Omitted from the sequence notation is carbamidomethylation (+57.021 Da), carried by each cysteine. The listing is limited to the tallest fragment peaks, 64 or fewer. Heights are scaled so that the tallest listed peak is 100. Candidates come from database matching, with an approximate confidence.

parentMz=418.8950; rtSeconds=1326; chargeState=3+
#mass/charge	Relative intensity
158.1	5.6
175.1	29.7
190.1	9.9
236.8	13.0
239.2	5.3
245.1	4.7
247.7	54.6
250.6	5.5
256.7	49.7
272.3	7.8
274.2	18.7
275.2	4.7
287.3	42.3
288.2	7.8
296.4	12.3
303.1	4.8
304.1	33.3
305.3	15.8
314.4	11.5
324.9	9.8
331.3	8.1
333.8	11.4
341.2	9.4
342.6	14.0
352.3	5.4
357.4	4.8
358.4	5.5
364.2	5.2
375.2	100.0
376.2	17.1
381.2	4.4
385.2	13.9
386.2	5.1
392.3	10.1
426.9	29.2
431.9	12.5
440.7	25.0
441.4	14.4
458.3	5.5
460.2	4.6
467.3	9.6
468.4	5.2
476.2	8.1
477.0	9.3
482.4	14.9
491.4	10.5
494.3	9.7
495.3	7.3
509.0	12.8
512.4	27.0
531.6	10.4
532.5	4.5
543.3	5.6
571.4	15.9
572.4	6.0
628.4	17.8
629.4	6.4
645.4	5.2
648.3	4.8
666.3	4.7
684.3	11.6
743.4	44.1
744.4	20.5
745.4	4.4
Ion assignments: 175.1 (y1+), 274.2 (y2+), 375.2 (y3+), 512.4 (y4+), 256.7 (y4++), 314.4 (y5++), 684.3 (y6+), 342.6 (y6++), 426.9 (y8++), 476.2 (y9++), 304.1 (b2+), 250.6 (b4++), 571.4 (b5+), 628.4 (b6+), 743.4 (b7+), 440.7 (b8++), 491.4 (b9++), 158.1 (y1-NH3+), 666.3 (y6-H2O+), 385.2 (b3-H2O+), 376.2 (y3+ M+1), 572.4 (b5+ M+1), 629.4 (b6+ M+1), 744.4 (b7+ M+1)
Shortlist:
- FRVPAGN[+0.9840]HTVR (0.98)
Modified residues: deamidation on N7
Formula: C55H87N19O15
Calculated mass: 1253.6629 Da
Precursor error: +0.2 ppm
Explained intensity: 57%
Backbone bonds with an ion: 9 of 10
Protein match: Lipoprotein (MXAN_5683, Q1D0K2)
Protein positions: 381-391
Neutral mass: 1253.663 Da

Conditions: The enzyme used for digestion was trypsin. The instrument in this experiment was LTQ Orbitrap Elite; ions were fragmented by CID. Low-resolution MS/MS; allow 0.5 m/z on fragment masses.